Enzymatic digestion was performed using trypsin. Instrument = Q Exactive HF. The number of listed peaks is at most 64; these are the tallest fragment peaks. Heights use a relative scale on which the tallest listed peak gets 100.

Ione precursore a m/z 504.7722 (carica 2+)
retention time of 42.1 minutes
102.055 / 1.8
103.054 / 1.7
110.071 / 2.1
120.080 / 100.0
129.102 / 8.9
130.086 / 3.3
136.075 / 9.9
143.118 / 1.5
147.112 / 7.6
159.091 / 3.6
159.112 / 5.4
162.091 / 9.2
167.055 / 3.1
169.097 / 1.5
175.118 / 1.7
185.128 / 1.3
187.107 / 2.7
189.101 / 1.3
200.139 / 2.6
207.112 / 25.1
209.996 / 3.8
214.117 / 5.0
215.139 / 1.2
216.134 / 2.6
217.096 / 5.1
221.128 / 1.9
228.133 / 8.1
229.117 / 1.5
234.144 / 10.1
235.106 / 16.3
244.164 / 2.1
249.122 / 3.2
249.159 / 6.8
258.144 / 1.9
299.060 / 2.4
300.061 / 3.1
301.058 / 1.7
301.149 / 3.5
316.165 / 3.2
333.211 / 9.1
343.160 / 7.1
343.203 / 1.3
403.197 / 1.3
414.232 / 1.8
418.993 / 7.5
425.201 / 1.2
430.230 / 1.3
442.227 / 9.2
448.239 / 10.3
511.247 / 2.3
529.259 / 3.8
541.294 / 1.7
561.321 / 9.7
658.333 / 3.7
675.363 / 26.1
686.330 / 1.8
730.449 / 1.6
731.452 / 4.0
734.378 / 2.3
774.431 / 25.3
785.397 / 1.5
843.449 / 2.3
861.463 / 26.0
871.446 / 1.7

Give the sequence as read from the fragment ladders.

Neutral mass 1007.530 Da (precursor m/z 504.7722, 2+).

y ladder from the C-terminus, baseline water + proton = 19.018:
y1 147.112: +128.094 = K
y2 234.144: +87.032 = S
y3 333.211: +99.067 = V
y4 448.239: +115.028 = D
y5 561.321: +113.082 = L/I
y6 675.363: +114.042 = N
y7 774.431: +99.068 = V
y8 861.463: +87.032 = S
Last y ion to whole peptide (MH+): 147.07 = F

FSVNLDVSK is the matched peptide, and its calculated mass is 1007.529 Da. These steps cannot tell L from I.

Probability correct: 0.99
Ions assigned:
120.080	Imm-F
675.363	y6
861.463	y8
774.431	y7
207.112	a2
235.106	b2
448.239	y4
234.144	y2
561.321	y5
442.227	internal-VNLD
333.211	y3
129.102	y1-H2O
228.133	internal-NL
147.112	y1
343.160	internal-NLD
159.112	internal-SV-CO
217.096	b2-H2O
214.117	internal-VN
658.333	y6-NH3
301.149	internal-SVN
130.086	y1-NH3
316.165	b3-H2O
187.107	internal-SV
216.134	y2-H2O
200.139	internal-NL-CO
843.449	y8-H2O
414.232	internal-SVNL
229.117	internal-LD
169.097	internal-SV-H2O
430.230	y4-H2O